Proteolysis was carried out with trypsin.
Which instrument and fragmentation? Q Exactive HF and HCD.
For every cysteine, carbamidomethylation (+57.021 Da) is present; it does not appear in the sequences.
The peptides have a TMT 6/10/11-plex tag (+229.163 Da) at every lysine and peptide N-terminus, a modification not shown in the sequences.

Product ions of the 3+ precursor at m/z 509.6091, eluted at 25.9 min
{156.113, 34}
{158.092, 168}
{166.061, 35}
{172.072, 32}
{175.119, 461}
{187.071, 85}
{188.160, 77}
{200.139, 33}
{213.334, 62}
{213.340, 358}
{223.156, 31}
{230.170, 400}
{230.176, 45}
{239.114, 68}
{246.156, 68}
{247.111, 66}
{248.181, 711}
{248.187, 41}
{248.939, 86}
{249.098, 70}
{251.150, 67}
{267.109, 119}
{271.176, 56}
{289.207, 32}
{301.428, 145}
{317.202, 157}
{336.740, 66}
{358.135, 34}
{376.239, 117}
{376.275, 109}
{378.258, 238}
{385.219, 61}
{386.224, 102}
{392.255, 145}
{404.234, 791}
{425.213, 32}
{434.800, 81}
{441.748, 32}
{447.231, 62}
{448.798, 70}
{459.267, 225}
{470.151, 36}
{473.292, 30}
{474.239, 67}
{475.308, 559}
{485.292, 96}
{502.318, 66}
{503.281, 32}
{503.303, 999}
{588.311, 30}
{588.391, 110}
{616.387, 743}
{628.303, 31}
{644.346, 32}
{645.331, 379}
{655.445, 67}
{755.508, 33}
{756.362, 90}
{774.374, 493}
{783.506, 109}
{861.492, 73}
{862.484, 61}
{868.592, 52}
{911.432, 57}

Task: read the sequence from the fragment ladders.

The uncharged mass of the precursor at m/z 509.6091 (3+) is 1525.805 Da.

For the y series, read from the C-terminus and start from water plus a proton (19.018):
y1 175.119: +156.101 = R
y? 459.267: +284.148 = a gap, perhaps Q + R
y? 588.311: +129.044 = E
y? 645.331: +57.020 = G
y? 774.374: +129.043 = E
y? 911.432: +137.058 = H
Final y -> MH+: 615.38 = a stretch of undetermined residues

With a proton (1.007) as the starting point, the b ladder from the N-terminus reads:
b1 317.202: +316.195 = S with the terminal +229.16
b2 404.234: +87.032 = S
b3 503.303: +99.069 = V
b4 616.387: +113.084 = L/I

Combined: SSVLHEGE[284.148 Da]R. These steps give only the mass of each gap. Any L could be I.

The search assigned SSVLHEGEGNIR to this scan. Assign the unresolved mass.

- GNI: calculated 284.148, observed 284.148
The whole peptide comes to 1525.805 Da, against 1525.805 measured.

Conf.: 99%
Ion assignments: b3 (503.30) | b2 (404.23) | b4 (616.39) | a3 (475.31) | y7 (774.37) | y1 (175.12) | cleaved tag (230.17) | y6 (645.33) | y4 (459.27) | y1-NH3 (158.09) | b1 (317.20) | int. HE (267.11) | a2 (376.24) | a4 (588.39) | b2-H2O (386.22) | b3-H2O (485.29) | y7-H2O (756.36) | int. EG (187.07) | int. HE-H2O (249.10) | int. HE-CO (239.11) | int. LH (251.15) | y3-NH3 (385.22) | y8 (911.43) | y2-NH3 (271.18) | int. GEGN (358.14) | b6++ (441.75) | a1 (289.21) | int. GN (172.07) | y6-NH3 (628.30) | int. LH-CO (223.16) | y5 (588.31)